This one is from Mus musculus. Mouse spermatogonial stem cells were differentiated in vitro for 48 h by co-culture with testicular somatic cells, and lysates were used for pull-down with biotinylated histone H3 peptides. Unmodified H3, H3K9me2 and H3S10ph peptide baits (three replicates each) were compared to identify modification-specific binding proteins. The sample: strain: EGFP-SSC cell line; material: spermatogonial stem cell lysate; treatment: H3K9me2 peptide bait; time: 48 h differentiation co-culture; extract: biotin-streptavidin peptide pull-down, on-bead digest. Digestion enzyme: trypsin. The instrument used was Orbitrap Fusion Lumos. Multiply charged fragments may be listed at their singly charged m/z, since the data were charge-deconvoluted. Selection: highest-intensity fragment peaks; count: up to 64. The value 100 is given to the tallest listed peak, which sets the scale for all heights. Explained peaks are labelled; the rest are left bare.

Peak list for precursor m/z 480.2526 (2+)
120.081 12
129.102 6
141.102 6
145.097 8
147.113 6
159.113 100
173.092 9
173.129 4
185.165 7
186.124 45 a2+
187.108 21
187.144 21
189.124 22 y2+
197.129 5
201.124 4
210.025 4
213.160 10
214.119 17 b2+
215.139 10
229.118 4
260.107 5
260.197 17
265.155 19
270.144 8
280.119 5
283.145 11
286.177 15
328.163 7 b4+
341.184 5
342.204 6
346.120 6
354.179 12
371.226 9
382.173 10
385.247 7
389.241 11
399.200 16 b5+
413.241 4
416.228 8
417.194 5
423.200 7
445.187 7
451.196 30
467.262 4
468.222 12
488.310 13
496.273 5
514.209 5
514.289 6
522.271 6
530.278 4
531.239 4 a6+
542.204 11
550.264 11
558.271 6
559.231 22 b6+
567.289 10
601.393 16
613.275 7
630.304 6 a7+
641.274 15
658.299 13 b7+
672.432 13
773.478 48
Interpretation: [+57.0215]-GVGGAC[+57.0215]VLVA
Certainty: moderate